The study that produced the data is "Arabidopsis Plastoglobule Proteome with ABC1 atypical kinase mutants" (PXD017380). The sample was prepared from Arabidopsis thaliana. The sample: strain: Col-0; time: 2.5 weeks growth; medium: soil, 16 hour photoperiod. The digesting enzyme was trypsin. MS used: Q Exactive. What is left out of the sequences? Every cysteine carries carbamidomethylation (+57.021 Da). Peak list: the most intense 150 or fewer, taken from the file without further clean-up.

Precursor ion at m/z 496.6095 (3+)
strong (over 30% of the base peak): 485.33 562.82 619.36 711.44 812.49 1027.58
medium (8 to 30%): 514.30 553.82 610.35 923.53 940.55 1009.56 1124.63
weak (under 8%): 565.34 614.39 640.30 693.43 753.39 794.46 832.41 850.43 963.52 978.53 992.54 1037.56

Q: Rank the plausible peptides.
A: SYLPSQTPEPLKK
Reliability: 0.99

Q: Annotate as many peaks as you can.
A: 514.30 (y9++), 553.82 (y10-H2O++), 562.82 (y10++), 565.34 (internal PEPLK), 610.35 (y11-H2O++), 614.39 (y5), 619.36 (y11++), 640.30 (internal PSQTPE), 693.43 (y6-H2O), 711.44 (y6), 812.49 (y7), 923.53 (y8-NH3), 940.55 (y8), 1009.56 (y9-H2O), 1027.58 (y9), 1124.63 (y10)

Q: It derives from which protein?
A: Lipoxygenase 2, chloroplastic (LOX2, P38418), residues 202 to 214 (not unique: other genes encoding it, 3).

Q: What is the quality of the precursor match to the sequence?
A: We calculate m/z 496.6083, so the error is +2.4 ppm.

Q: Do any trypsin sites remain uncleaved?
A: 1 in total, after K12.

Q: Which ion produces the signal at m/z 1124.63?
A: m/z 1124.63 is y10: the last 10 residues (PSQTPEPLKK), charge 1+.